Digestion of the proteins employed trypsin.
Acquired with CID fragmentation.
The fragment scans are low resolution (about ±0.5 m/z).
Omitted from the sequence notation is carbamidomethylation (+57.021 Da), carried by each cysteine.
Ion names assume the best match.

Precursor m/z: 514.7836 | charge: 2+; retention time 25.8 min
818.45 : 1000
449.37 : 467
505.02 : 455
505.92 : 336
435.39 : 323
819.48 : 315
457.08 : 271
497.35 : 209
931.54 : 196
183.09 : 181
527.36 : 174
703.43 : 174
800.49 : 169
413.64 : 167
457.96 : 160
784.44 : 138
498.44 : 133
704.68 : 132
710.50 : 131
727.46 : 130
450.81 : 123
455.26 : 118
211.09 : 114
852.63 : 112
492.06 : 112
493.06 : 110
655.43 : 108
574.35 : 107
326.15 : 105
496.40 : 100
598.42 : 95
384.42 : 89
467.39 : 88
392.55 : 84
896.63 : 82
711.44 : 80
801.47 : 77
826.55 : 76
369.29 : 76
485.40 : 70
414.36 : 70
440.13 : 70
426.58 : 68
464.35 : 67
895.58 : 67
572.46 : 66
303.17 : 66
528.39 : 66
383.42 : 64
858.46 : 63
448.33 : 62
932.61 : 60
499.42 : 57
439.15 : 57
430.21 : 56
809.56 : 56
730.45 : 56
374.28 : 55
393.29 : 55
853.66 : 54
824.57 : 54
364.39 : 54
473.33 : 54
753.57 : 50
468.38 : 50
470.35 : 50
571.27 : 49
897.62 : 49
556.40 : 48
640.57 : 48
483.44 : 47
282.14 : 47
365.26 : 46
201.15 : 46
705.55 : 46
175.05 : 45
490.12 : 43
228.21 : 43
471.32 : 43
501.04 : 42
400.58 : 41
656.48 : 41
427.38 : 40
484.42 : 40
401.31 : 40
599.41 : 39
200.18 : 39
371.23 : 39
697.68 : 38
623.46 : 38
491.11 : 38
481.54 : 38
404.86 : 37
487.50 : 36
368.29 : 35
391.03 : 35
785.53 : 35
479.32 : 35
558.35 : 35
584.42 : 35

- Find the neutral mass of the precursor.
  A neutral mass of 1027.553 Da follows from (m/z − 1.00728) × 2.

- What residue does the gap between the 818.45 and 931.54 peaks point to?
  It works out to 113.09, which fits leucine or isoleucine (L/I) (residue mass 113.08).

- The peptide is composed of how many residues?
  It has 9 residues.

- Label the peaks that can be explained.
  374.28: y3 +NLK
473.33: y4 +V
574.35: y5 +T
703.43: y6 +E
818.45: y7 +D
931.54: y8 +L
211.09: b2 +PL
326.15: b3 +D
455.26: b4 +E
655.43: b6 +TV
183.09: a2
656.48: b6+i
819.48: y7+i
932.61: y8+i

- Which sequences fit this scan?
  - PLDETVNLK [99%]

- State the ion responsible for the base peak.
  The m/z 818.45 peak is y7, meaning the last 7 residues (DETVNLK), charge 1+.

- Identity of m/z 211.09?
  The signal at m/z 211.09 corresponds to b2, namely the first 2 residues (PL), charge 1+.

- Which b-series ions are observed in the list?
  b2, b3, b4 and b6.

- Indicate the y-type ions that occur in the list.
  y3, y4, y5, y6, y7 and y8.